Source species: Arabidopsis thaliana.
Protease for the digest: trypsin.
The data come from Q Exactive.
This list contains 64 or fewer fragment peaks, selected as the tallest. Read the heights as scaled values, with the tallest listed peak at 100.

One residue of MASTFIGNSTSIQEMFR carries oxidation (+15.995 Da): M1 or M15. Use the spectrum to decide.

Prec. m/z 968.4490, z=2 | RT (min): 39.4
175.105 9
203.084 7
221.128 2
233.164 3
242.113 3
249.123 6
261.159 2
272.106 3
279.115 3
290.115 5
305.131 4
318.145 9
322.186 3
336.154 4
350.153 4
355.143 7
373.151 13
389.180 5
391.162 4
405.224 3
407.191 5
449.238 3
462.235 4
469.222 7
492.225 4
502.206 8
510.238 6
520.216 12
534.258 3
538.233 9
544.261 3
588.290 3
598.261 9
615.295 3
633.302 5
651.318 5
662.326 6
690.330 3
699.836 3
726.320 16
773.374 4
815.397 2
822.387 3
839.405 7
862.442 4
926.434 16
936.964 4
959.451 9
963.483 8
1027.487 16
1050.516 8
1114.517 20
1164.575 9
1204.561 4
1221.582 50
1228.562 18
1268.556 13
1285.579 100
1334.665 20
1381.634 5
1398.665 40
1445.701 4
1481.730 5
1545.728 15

Position of the modification: M15. Written out: MASTFIGNSTSIQEM[Oxidation]FR. Ion evidence (y9 at 1114.517, y11 at 1285.579 and y12 at 1398.665) fits M15, not M1.

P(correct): 99%
Fragment annotation: 322.186 = y2 +FR | 469.222 = y3 +M[Oxidation] | 598.261 = y4 +E | 726.320 = y5 +Q | 839.405 = y6 +I | 926.434 = y7 +S | 1027.487 = y8 +T | 1114.517 = y9 +S | 1228.562 = y10 +N | 1285.579 = y11 +G | 1398.665 = y12 +I | 699.836 = y12^2 | 1545.728 = y13 +F | 773.374 = y13^2 | 203.084 = b2 +MA | 290.115 = b3 +S | 391.162 = b4 +T | 538.233 = b5 +F | 651.318 = b6 +I | 822.387 = b8 +GN | 405.224 = y3-CH4SO | 662.326 = y5-CH4SO | 862.442 = y7-CH4SO | 963.483 = y8-CH4SO | 1050.516 = y9-CH4SO | 1221.582 = y11-CH4SO | 1268.556 = y11-NH3 | 1334.665 = y12-CH4SO | 1381.634 = y12-NH3 | 1481.730 = y13-CH4SO | 272.106 = b3-H2O | 373.151 = b4-H2O | 520.216 = b5-H2O | 633.302 = b6-H2O | 690.330 = b7-H2O | 510.238 = a5 | 959.451 = prec-H2O^2 | 221.128 = internal TF-CO | 233.164 = internal FI-CO | 249.123 = internal TF | 261.159 = internal FI | 318.145 = internal STF-H2O | 336.154 = internal STF | 407.191 = internal ASTF | 449.238 = internal STFI